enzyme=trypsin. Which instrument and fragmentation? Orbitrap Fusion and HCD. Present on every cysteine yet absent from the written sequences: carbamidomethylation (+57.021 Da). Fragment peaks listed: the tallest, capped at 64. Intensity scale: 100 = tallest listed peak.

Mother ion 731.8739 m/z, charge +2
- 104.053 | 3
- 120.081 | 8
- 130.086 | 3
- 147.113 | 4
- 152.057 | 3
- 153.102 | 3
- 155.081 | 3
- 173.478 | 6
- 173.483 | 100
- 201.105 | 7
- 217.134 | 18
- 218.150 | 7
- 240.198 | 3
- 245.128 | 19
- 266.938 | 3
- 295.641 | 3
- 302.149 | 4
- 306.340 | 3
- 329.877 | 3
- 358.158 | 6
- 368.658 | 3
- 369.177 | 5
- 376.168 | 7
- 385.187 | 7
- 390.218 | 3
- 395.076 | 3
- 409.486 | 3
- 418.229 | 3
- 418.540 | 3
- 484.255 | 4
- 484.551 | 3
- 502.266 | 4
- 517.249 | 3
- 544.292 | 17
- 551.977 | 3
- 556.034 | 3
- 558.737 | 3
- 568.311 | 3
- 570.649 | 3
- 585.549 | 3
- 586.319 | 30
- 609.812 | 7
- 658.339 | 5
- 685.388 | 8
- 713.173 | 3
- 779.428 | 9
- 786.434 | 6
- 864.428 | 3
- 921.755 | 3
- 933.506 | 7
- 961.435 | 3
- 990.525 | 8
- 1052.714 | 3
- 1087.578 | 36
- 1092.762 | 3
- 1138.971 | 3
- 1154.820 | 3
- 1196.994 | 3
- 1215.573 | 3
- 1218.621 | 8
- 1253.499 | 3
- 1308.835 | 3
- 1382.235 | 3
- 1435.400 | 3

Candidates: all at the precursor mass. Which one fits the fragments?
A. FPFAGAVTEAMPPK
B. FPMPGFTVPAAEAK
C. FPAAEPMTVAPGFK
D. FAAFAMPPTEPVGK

Answer B: FPMPGFTVPAAEAK. For the b and y ions, the match counts are 5 for A, 15 for B, 5 for C and 2 for D.

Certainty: near certain
Peak labels: 147.113 y1 +K; 218.150 y2 +A; 418.229 y4 +AE; 586.319 y6 +PA; 685.388 y7 +V; 786.434 y8 +T; 933.506 y9 +F; 990.525 y10 +G; 1087.578 y11 +P; 544.292 y11++; 1218.621 y12 +M; 609.812 y12++; 658.339 y13++ +P; 245.128 b2 +FP; 376.168 b3 +M; 130.086 y1-NH3; 568.311 y6-H2O; 358.158 b3-H2O; 217.134 a2; 155.081 internal PG; 302.149 internal PGF; 369.177 internal PAAE; 502.266 internal PGFTV; 104.053 imm. M; 120.081 imm. F